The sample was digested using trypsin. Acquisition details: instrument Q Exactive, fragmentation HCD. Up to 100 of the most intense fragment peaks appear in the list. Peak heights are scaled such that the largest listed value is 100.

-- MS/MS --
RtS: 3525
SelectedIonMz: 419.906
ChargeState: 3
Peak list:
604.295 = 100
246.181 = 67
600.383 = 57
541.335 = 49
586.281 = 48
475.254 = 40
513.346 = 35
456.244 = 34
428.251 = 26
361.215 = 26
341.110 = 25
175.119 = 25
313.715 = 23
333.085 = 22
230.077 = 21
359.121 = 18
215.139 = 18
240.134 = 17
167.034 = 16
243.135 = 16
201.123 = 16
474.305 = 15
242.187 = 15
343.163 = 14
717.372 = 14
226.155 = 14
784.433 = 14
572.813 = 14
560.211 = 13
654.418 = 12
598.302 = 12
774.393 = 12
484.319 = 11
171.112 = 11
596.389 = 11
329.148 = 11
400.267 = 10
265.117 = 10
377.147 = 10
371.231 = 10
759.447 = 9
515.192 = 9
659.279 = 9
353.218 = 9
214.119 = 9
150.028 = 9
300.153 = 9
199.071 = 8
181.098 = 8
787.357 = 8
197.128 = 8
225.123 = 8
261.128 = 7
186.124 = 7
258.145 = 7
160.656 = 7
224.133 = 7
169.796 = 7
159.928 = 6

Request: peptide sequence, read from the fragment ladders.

Charge 3+ and m/z 419.906 put the neutral mass of the precursor at 1256.696 Da.

y series, C-terminal end first, starting from the mass of water plus a proton (19.018):
y2 246.181: +227.163 = a gap consistent with K + V
y3 361.215: +115.034 = D
y4 475.254: +114.039 = N
y5 604.295: +129.041 = E
y6 717.372: +113.077 = L/I
y7 774.393: +57.021 = G
From the last y ion up to MH+: 483.31 = unidentified residues

b series | from N-terminus | start H+ (1.007):
b2 242.187: +241.180 = a gap consistent with K + L/I
b3 371.231: +129.044 = E
b4 484.319: +113.088 = L/I
b5 541.335: +57.016 = G
b6 654.418: +113.083 = L/I

The steps fix [gap 241.180]ELGLEND[gap 227.163], where a mass stands for residues that they leave open. Mass does not tell L from I, so L stands for either.

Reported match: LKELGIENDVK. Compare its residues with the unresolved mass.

241.180 Da is LK, whose residues add up to 241.179.
227.163 Da is VK, whose residues add up to 227.163.
Its calculated mass is 1256.698 Da, and the precursor gives 1256.696.

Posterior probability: 99%
Fragment annotation: 246.181 -> y2 +VK, 361.215 -> y3 +D, 475.254 -> y4 +N, 604.295 -> y5 +E, 717.372 -> y6 +I, 774.393 -> y7 +G, 572.813 -> y10++ +KEL, 242.187 -> b2 +LK, 371.231 -> b3 +E, 484.319 -> b4 +L, 541.335 -> b5 +G, 654.418 -> b6 +I, 586.281 -> y5-H2O, 353.218 -> b3-H2O, 329.148 -> int. NDV, 341.110 -> int. END-H2O, 359.121 -> int. END, 428.251 -> int. KELG